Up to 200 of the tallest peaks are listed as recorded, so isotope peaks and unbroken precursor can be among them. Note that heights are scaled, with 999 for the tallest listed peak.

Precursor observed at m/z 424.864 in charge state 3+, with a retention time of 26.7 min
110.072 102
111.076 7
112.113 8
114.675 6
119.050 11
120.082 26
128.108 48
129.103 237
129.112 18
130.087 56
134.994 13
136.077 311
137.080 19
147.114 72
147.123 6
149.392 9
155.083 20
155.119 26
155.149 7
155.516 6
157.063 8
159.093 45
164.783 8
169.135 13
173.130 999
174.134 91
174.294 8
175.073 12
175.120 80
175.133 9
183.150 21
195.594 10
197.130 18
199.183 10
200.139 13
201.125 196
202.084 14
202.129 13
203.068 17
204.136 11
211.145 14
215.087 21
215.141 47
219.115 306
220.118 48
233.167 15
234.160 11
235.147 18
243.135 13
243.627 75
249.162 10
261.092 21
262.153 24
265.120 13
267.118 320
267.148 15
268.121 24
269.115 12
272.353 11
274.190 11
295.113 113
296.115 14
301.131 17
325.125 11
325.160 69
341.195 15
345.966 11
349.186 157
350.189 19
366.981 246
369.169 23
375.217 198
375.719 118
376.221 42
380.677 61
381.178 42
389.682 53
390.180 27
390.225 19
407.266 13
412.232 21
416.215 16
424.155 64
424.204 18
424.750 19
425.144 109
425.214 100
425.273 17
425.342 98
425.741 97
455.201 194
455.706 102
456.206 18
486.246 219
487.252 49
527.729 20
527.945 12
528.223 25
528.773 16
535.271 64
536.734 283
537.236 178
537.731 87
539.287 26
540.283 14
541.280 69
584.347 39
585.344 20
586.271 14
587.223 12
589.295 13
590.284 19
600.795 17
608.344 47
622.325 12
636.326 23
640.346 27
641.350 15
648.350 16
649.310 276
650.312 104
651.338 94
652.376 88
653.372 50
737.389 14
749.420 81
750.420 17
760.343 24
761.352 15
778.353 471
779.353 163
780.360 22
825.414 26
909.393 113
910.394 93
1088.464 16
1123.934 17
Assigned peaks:
175.120 y1
262.153 y2
349.186 y3
486.246 y4
243.627 y4++
649.310 y5
325.160 y5++
778.353 y6
389.682 y6++
909.393 y7
455.201 y7++
536.734 y8++
586.271 y9++
201.125 b2
760.343 y6-H2O
380.677 y6-H2O++
527.729 y8-H2O++
528.223 y8-NH3++
173.130 a2
157.063 int(SS-H2O)
175.073 int(SS)
261.092 int(ME)
267.118 int(YM-CO)
295.113 int(YM)
301.131 int(YH)
424.155 int(YME)
587.223 int(YMEY)
110.072 immonium H
136.077 immonium Y
111.076 immonium H M+1
137.080 immonium Y M+1
174.134 a2 M+1
202.129 b2 M+1
268.121 int(YM-CO) M+1
296.115 int(YM) M+1
350.189 y3 M+1
381.178 y6-H2O++ M+1
390.180 y6++ M+1
455.706 y7++ M+1
456.206 y7++ M+2
487.252 y4 M+1
537.236 y8++ M+1
650.312 y5 M+1
761.352 y6-H2O M+1
779.353 y6 M+1
780.360 y6 M+2
910.394 y7 M+1
Candidate peptides:
  TVYMEYHSSR | firm, 99%
Formula: C55H81N15O18S; Theoretical neutral mass: 1271.5605 Da; Cleavages seen: 9 of 9; Source protein: General transcription and DNA repair factor IIH helicase/translocase subunit XPB (ERCC3, P19447); Measured neutral mass: 1271.570 Da

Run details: The sample was sourced from Homo sapiens. The method of fragmentation was HCD.